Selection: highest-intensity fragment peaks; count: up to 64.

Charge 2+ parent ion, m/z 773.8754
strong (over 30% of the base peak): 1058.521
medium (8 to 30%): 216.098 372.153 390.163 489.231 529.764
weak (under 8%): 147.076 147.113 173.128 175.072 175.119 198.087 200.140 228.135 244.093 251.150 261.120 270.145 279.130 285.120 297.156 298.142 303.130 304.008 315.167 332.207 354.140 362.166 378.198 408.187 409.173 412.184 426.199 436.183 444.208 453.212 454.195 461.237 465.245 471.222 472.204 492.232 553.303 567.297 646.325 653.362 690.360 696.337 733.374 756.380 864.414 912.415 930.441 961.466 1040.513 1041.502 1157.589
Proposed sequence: SSSQVPPMLQETDK
Match confidence: 0.99
Molecular formula: C64H107N17O25S
Calculated monoisotopic mass: 1545.7345 Da
Mass error: +1.1 ppm
Share of listed intensity explained: 80%
Bonds covered: 8 of 13
Source protein: Metadherin (MTDH, A0A3Q1MQI0)
Taxon: Bos taurus
Observed mass: 1545.736 Da
Residues the ladder does not order: S3-Q4, L9-Q10, E11-D13
Peak assignments:
ion	m/z
y1	147.113
y4	492.232
y6	733.374
y7	864.414
y8	961.466
y9	1058.521
y9++	529.764
y10	1157.589
b2	175.072
b4	390.163
b5	489.231
y9-H2O	1040.513
y9-NH3	1041.502
b3-H2O	244.093
b4-H2O	372.153
b5-H2O	471.222
b5-NH3	472.204
a2	147.076
a4	362.166
a5	461.237
int SQ-H2O	198.087
int QV-CO	200.140
int SQ	216.098
int QV	228.135
int SSQ-H2O	285.120
int SQV-H2O	297.156
int SSQ	303.130
int SQV	315.167
int PPMLQ	567.297
int PPMLQE	696.337

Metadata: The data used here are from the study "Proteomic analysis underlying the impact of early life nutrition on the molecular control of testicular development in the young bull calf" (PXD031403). The sample originates from Bos taurus. Sample details: material: testes parenchyma. The sample was digested using trypsin. The spectra come from Q Exactive, and fragmentation was by HCD.